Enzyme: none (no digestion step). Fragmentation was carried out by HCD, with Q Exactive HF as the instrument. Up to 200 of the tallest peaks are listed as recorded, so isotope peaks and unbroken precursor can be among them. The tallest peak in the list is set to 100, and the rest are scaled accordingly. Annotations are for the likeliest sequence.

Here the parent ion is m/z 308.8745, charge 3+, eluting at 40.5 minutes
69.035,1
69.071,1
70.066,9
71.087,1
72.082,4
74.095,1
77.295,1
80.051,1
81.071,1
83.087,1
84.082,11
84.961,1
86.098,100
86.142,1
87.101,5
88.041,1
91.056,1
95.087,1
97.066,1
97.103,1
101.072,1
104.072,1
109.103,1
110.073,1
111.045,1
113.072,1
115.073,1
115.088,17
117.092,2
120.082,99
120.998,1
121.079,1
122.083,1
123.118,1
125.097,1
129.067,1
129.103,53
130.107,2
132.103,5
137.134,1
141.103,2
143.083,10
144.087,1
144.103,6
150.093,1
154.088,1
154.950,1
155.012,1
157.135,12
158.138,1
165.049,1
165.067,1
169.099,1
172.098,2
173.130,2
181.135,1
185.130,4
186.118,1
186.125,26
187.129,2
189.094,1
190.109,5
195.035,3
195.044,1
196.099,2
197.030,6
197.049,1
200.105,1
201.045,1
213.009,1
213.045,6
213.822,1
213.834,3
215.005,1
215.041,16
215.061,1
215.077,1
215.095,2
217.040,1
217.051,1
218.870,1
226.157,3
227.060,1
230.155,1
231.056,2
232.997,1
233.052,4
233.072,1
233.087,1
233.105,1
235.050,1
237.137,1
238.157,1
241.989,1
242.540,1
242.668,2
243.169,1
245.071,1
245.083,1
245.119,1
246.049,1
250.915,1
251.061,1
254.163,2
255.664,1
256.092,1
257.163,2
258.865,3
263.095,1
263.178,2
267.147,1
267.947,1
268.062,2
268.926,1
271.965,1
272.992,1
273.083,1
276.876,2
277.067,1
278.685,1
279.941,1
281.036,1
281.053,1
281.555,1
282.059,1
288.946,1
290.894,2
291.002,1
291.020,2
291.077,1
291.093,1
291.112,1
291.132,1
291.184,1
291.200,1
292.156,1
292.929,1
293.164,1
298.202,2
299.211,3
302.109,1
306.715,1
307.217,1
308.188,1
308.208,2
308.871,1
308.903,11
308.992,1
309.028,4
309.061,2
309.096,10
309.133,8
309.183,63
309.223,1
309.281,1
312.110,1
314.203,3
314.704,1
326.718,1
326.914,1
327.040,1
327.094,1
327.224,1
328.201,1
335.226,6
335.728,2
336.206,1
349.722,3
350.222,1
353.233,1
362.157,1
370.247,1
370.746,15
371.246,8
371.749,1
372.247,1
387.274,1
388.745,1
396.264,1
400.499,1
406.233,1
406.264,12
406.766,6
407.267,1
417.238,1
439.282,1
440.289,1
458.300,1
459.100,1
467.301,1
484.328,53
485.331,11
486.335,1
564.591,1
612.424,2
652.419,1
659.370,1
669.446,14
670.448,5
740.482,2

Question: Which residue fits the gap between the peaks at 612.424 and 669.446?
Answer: A difference of 57.022 is observed; it matches glycine (G), residue mass 57.021.

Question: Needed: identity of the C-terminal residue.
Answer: That is leucine or isoleucine (L/I).

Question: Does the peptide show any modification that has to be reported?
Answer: None to report.

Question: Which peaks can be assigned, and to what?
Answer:
y1 132.10
y3 387.27
y4 484.33
y4++ 242.67
y5 612.42
y5++ 306.72
y6 669.45
y6++ 335.23
y7 740.48
y7++ 370.75
y8++ 406.26
b2 185.13
y3-NH3 370.25
y4-NH3 467.30
y5-NH3++ 298.20
y6-NH3 652.42
b3-H2O 238.16
b8-NH3++ 388.75
a2 157.14
p+++ 308.87
internal AG-CO 101.07
internal AA-CO 115.09
internal AG 129.07
internal AA 143.08
internal GK 186.13
internal AAG 200.11
internal KP 226.16
internal PR 254.16
internal AGK 257.16
internal AAGK 328.20
internal PRV 353.23
internal GKPR 439.28
Imm-P 70.07
Imm-V 72.08
Imm-K-NH3 84.08
Imm-L/I 86.10
Imm-L/I M+1 87.10
internal AA M+1 144.09
a2 M+1 158.14
internal GK M+1 187.13
y4++ M+1 243.17
y5++ M+1 307.22
y6++ M+1 335.73
y7++ M+1 371.25
y7++ M+2 371.75
y7++ M+3 372.25
y8++ M+1 406.77
y8++ M+2 407.27
y4 M+1 485.33
y4 M+2 486.34
y6 M+1 670.45

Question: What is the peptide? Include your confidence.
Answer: LAAGKPRVL (0.99)

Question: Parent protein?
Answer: Fanconi anemia core complex-associated protein 100 (FAAP100, Q0VG06), residues 21 to 29.

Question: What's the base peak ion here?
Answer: You are looking at Imm-L/I at m/z 86.098, which corresponds to the immonium ion of leucine or isoleucine.

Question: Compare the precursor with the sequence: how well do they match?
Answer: Computed m/z 308.8712, giving +10.8 ppm error.